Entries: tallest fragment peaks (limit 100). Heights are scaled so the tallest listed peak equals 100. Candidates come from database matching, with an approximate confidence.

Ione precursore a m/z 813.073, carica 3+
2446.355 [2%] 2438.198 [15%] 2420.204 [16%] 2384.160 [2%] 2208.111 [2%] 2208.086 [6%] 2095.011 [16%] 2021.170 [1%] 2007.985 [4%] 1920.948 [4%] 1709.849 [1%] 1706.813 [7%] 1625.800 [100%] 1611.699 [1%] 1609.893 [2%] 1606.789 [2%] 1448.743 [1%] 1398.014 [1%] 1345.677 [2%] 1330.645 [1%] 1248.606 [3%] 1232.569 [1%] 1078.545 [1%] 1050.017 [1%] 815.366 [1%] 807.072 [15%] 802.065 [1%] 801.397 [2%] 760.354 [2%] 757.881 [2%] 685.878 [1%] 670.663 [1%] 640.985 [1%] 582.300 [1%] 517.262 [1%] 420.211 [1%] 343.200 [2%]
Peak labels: 343.200 -> b3; 517.262 -> b5; 807.072 -> precursor-H2O(3+); 1248.606 -> y10; 1448.743 -> y12; 1706.813 -> y14; 1920.948 -> y15; 2007.985 -> y16; 2095.011 -> y17; 2208.086 -> y18
Proposed sequence: QTLSSK[hydroxyisobutyryl]EESISILHEEYETK 0.40

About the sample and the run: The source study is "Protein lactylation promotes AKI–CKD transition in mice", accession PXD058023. The sample analysed here came from Mus musculus. Proteins were proteolysed with trypsin. The mass spectrometer was timsTOF Pro. Note that fragments of known charge are reported as if singly charged.